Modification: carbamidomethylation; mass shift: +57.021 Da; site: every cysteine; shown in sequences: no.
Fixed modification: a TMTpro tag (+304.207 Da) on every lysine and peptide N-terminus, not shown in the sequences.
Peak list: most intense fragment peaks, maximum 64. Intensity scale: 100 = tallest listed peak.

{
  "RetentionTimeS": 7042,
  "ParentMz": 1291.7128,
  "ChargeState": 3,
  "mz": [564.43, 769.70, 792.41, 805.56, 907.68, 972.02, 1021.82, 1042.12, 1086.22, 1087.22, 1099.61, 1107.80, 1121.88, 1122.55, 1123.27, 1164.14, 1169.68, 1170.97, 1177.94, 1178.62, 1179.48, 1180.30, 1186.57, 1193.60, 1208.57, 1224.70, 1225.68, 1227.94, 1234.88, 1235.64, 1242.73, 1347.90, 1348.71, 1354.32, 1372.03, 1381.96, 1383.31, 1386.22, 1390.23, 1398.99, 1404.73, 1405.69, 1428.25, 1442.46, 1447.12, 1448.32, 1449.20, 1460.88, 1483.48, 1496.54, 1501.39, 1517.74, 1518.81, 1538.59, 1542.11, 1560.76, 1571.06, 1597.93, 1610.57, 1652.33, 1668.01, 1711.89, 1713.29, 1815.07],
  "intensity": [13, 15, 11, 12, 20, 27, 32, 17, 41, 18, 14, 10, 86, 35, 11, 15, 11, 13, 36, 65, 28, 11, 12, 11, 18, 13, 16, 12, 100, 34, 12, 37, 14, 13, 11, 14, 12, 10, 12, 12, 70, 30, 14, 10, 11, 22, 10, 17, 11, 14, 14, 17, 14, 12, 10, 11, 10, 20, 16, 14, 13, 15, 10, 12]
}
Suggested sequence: LNLIHSEISNLAGFEVEAIIN(deam)PTNADIDLK - 0.75; LNLIHSEISNLAGFEVEAIINPTN(deam)ADIDLK - 0.10; anything else - 0.15
The peaks do not settle the modification site.
Protein: Isoform 2 of Core histone macro-H2A.1 (MACROH2A1, O75367-1); Position in protein: 197-226; Neutral mass: 3872.117 Da
What each peak is, taking the likeliest candidate: 564.43 (y2), 792.41 (y4), 1193.60 (y8), 1381.96 (y23++), 805.56 (b12++), 972.02 (b15++), 1021.82 (b16++), 1086.22 (b17++), 1121.88 (b18++), 1178.62 (b19++), 1234.88 (b20++), 1448.32 (b24++), 1597.93 (b27++), 1711.89 (b29++), 1815.07 (y14-NH3), 1225.68 (b20-H2O++), 907.68 (y5 or b14++), 1224.70 (b8 or y20++)

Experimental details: organism=Homo sapiens. Experimental condition: material: retina (macular punch inferior to fovea); mixed in multiplex: post-mortem interval 12 h and 18 h, 7 donors; fraction: high pH fraction 34% acetonitrile. For digestion, trypsin was used. Instrument and fragmentation method: Orbitrap Eclipse, CID. Fragment masses are of low resolution, good to about 0.5 m/z.